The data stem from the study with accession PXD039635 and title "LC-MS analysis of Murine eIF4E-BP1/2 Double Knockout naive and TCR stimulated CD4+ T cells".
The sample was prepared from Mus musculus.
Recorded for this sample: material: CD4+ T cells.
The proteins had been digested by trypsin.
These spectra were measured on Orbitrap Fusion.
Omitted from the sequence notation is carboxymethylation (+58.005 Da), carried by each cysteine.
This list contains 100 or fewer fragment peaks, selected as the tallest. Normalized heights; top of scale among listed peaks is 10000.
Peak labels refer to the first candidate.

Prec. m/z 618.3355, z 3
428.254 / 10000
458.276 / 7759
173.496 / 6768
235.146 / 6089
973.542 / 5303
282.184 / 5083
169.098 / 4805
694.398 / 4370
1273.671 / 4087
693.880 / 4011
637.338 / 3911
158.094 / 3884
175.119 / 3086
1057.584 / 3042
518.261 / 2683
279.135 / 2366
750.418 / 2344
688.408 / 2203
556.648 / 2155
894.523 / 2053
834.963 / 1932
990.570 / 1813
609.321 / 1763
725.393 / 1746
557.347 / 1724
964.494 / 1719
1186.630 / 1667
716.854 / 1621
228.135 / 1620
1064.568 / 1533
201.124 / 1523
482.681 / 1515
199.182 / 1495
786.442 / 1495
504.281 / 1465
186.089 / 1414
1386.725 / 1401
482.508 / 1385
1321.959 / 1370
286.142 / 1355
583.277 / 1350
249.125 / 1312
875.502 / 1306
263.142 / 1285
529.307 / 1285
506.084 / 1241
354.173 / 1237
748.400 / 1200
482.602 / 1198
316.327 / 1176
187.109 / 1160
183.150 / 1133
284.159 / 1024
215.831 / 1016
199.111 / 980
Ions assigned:
- y1 +R, 175.119
- y4 +PSV, 458.276
- y5 +V, 557.347
- y6 +H, 694.398
- y8 +SL, 894.523
- y9 +Y, 1057.584
- y9++, 529.307
- y10 +E, 1186.630
- y11 +S, 1273.671
- y11++, 637.338
- y12 +I, 1386.725
- y12++, 693.880
- y13++ +L, 750.418
- y15+++ +PA, 556.648
- b2 +NA, 186.089
- b4 +PA, 354.173
- a2, 158.094
- int(PAL), 282.184
Putative peptide: NAPALISEYSLHVPSVR [confident, 99%]
Chemical formula: C83H133N23O25; Calculated monoisotopic mass: 1851.9843 Da; Error: +0.2 ppm; Source protein: Inositol 1,4,5-trisphosphate receptor-interacting protein (Itprip, Q3TNL8); Species: Mus musculus; Observed mass: 1851.985 Da; Stretches of unproven order: N1-A2, P3-A4, S10-L11, P14-V16